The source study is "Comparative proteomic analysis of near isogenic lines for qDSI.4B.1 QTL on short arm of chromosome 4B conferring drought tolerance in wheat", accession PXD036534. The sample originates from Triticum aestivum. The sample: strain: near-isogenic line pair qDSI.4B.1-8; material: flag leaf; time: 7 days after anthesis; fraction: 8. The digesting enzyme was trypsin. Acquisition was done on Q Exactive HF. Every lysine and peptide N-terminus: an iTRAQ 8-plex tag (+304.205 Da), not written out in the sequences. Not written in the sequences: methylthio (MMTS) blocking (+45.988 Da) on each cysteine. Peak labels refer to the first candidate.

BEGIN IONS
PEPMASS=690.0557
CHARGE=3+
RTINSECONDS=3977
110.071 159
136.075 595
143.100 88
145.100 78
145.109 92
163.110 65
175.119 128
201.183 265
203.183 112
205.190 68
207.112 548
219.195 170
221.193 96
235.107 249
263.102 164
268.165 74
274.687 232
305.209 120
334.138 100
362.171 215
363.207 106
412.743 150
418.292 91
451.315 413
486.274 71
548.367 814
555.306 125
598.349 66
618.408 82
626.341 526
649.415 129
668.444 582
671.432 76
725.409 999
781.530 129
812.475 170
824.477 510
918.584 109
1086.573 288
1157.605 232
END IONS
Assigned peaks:
451.315 y1 +K
548.367 y2 +P
274.687 y2(2+)
649.415 y3 +T
812.475 y4 +Y
555.306 b2 +SY
626.341 b3 +A
725.409 b4 +V
824.477 b5 +V
1086.573 b7 +FD
1157.605 b8 +A
598.349 a3
207.112 internal YA-CO
235.107 internal YA
263.102 internal FD
334.138 internal FDA
362.171 internal VFD
136.075 Y immonium
305.209 tag ion
Top candidate: SYAVVFDAVYTPK - 0.99
Mods: only the fixed ones; Formula: C84[13C]14H150N20[15N]2O26; Precursor error: -2.4 ppm; Share of listed intensity explained: 70%; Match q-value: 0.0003; Residues the ladder does not order: S1-Y2, F6-D7